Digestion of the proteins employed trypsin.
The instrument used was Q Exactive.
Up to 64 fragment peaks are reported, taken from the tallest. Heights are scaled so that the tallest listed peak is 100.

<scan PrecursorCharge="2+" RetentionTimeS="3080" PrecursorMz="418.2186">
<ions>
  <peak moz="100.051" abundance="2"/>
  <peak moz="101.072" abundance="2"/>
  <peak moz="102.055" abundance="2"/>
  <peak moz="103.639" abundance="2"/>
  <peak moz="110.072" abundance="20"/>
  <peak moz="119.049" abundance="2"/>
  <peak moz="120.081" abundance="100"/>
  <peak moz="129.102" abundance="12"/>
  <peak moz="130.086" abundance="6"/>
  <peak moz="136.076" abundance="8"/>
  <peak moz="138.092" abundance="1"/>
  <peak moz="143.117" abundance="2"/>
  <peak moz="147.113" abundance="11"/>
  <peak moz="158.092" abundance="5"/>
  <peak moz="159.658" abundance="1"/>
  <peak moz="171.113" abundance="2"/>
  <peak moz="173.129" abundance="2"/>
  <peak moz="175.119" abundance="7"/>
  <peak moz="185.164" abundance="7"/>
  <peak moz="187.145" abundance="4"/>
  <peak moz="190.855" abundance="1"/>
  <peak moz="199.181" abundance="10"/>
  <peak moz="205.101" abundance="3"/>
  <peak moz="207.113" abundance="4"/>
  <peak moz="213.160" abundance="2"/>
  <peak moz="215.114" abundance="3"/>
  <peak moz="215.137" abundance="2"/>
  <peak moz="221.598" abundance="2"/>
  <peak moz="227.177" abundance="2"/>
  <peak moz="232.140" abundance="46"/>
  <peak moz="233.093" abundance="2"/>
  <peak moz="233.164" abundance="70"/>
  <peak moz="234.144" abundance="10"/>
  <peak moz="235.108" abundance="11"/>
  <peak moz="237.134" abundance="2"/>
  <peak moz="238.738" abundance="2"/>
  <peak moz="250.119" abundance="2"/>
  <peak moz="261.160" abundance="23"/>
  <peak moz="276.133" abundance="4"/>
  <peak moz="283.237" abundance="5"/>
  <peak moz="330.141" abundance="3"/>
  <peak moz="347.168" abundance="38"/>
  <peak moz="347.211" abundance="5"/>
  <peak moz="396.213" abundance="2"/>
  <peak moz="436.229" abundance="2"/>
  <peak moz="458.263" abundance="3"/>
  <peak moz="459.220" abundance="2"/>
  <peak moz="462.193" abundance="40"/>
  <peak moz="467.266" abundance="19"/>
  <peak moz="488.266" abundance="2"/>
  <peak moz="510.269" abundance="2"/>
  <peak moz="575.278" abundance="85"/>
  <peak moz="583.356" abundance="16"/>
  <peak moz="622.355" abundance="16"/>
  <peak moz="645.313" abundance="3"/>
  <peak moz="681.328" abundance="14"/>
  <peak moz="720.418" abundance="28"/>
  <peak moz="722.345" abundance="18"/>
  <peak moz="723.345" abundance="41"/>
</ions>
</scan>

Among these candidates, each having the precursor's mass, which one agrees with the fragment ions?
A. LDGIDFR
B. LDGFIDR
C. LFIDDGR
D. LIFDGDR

Option C: LFIDDGR. Matched ions (b and y): 2 for A, 2 for B, 7 for C and 5 for D.

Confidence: very strong, 99%
Peak labels:
y1	175.12
y2	232.14
y3	347.17
y4	462.19
y5	575.28
y6	722.35
b2	261.16
y1-NH3	158.09
y2-NH3	215.11
y3-NH3	330.14
a2	233.16
Imm-F	120.08